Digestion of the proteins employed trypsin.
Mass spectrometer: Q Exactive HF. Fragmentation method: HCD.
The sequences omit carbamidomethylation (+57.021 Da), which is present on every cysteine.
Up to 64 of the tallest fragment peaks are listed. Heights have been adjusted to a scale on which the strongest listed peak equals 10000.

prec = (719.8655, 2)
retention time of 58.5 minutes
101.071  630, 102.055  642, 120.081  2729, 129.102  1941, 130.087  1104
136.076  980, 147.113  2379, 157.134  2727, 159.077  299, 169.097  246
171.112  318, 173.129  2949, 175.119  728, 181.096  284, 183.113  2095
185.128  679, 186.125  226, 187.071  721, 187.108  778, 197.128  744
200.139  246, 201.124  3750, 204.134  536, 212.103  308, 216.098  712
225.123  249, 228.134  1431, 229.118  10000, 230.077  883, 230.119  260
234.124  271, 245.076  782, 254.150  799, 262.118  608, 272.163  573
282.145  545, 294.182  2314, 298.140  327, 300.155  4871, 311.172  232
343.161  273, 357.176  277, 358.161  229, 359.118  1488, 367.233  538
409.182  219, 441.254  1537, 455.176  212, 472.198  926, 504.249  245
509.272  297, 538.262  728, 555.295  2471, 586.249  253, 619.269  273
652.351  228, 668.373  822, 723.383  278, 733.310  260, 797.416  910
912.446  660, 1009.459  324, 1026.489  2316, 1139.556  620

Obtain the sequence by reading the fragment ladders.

Taking the precursor at m/z 719.8655 with its charge of 2+, we get a neutral mass of 1437.716 Da.

Here is the y series, read from the C-terminus and starting from water plus a proton (19.018):
y1 147.113: +128.095 = K
y2 294.182: +147.069 = F
y3 441.254: +147.072 = F
y4 555.295: +114.041 = N
y5 668.373: +113.078 = L/I
y6 797.416: +129.043 = E
y7 912.446: +115.030 = D
y8 1026.489: +114.043 = N
Interval from the last y ion to the full peptide (MH+): 412.23 = a gap that this step does not resolve

b-ion series, N-terminus onward, starting at 1.007 (a proton):
b2 229.118: +228.111 = a mass that would fit D + L/I, or E + V, or M + P
b3 300.155: +71.037 = A

b 300.155 plus y 1026.489 differs from the neutral mass plus two protons by 113.09 = L/I

Putting the steps together: <gap 228.111>ALNDELNFFK. This is not a full sequence. Each L may be isoleucine.

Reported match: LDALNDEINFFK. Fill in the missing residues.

Gap 228.111 -> LD (228.111)
Peptide mass: 1437.714 Da (calculated).

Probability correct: 99%
Peak labels:
147.113 → y1
294.182 → y2
441.254 → y3
555.295 → y4
668.373 → y5
797.416 → y6
912.446 → y7
1026.489 → y8
229.118 → b2
300.155 → b3
129.102 → y1-H2O
130.087 → y1-NH3
538.262 → y4-NH3
1009.459 → y8-NH3
282.145 → b3-H2O
509.272 → b5-H2O
201.124 → a2
272.163 → a3
157.134 → int AL-CO
159.077 → int DA-CO
185.128 → int AL
187.071 → int DA
200.139 → int LN-CO
228.134 → int LN
230.077 → int ND
234.124 → int NF-CO
245.076 → int DE
262.118 → int NF
343.161 → int LND
357.176 → int EIN
358.161 → int DEI
359.118 → int NDE
504.249 → int EINF
102.055 → imm E
120.081 → imm F